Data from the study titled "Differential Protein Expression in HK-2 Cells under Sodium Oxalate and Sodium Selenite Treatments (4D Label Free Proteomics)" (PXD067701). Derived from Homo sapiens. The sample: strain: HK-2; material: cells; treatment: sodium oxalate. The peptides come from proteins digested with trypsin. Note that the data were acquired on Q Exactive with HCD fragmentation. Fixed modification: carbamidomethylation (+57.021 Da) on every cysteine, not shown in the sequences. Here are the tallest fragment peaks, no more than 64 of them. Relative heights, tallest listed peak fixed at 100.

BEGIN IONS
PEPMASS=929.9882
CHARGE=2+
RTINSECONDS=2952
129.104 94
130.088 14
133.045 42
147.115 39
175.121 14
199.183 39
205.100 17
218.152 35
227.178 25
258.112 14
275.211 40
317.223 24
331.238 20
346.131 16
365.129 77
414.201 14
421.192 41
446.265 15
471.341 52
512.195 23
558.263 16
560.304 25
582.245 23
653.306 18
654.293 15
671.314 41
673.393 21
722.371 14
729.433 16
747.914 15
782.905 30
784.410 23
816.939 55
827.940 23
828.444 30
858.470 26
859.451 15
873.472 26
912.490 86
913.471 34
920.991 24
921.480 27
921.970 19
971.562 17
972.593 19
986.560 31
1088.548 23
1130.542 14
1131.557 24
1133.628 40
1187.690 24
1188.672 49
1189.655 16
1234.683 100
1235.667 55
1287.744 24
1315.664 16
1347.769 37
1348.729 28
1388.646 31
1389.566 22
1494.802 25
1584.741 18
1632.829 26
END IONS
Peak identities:
147.115  y1
275.211  y2
471.341  y4
729.433  y6
858.470  y7
986.560  y8
1133.628  y9
1234.683  y10
1347.769  y11
1494.802  y12
747.914  y12 2+
827.940  y13 2+
205.100  b2
365.129  b3
512.195  b4
1130.542  b9
1388.646  b11
1584.741  b13
129.104  y1-H2O
130.088  y1-NH3
920.991  parent-H2O 2+
921.480  parent-NH3 2+
421.192  int(CFI)
133.045  immonium C(cam)
828.444  y13 2+ isotope
Peptide call: GFCFITFKEEEPVKK
How sure: 99%
Not ruled out: n/a
Formula: C87H131N19O24S
Precursor mass error: +15.2 ppm
Explained intensity: 47%
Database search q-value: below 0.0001
Protein match: Heterogeneous nuclear ribonucleoprotein D0 (HNRNPD, Q14103)
Residues: 224-238
Organism: Homo sapiens
Neutral mass: 1857.962 Da
Stretches of unproven order: G1-F2, P12-V13